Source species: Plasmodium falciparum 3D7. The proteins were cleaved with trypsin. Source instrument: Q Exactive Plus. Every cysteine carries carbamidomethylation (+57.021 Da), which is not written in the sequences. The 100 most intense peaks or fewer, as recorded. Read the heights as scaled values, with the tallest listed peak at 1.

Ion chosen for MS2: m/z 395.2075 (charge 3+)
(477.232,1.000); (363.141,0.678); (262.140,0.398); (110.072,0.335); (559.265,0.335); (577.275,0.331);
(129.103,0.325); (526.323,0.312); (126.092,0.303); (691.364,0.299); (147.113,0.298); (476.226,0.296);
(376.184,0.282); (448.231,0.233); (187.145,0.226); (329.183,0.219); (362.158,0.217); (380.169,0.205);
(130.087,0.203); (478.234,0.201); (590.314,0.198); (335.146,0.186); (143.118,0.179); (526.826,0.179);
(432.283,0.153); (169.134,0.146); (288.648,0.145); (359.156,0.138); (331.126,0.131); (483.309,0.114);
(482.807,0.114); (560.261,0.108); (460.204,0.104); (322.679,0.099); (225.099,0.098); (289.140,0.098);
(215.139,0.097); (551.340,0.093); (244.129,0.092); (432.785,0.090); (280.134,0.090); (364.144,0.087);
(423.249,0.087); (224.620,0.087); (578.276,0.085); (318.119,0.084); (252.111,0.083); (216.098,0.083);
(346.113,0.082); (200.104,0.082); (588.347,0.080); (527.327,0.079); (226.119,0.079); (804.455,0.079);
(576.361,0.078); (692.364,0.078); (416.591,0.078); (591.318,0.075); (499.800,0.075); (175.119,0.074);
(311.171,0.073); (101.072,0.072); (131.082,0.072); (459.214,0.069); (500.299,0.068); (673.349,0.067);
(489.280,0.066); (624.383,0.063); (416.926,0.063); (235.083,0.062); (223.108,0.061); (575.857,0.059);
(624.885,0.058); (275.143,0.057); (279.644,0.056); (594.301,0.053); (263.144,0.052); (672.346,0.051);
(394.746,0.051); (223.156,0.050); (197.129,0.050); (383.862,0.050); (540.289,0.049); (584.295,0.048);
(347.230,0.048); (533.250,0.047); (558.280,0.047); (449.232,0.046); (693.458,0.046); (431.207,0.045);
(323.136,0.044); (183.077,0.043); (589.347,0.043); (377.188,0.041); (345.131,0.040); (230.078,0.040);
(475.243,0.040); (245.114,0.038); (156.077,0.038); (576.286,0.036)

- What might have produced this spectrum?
  QNHITITNDK
Confidence: 0.99

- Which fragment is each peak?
  101.072 a1+, 110.072 Imm-H, 129.103 y1-H2O+, 130.087 y1-NH3+, 147.113 y1+, 187.145 internal IT-CO, 197.129 internal IT-H2O, 215.139 internal IT, 216.098 internal TN, 225.099 b2-H2O+, 230.078 internal ND, 244.129 y2-H2O+, 245.114 y2-NH3+, 252.111 internal NH, 262.140 y2+, 263.144 y2+ isotope, 288.648 b5-H2O++, 289.140 b5-NH3++, 311.171 internal ITN-H2O, 329.183 internal ITN, 331.126 internal TND, 359.156 y3-NH3+, 362.158 b3-H2O+, 363.141 b3-NH3+, 364.144 b3-NH3+ isotope, 376.184 y3+, 377.188 y3+ isotope, 380.169 b3+, 460.204 y4-NH3+, 475.243 b4-H2O+, 476.226 b4-NH3+, 477.232 y4+, 478.234 y4+ isotope, 576.286 b5-H2O+, 577.275 b5-NH3+, 578.276 b5-NH3+ isotope, 590.314 y5+, 591.318 y5+ isotope, 594.301 b5+, 673.349 y6-H2O+, 691.364 y6+, 692.364 y6+ isotope, 804.455 y7+

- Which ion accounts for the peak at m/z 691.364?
  What appears at m/z 691.364 is y6+, namely the last 6 residues (TITNDK), charge 1+.

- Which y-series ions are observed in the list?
  y1, y2, y3, y4, y5, y6 and y7.

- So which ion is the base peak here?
  The m/z 477.232 peak is y4+, meaning the last 4 residues (TNDK), charge 1+.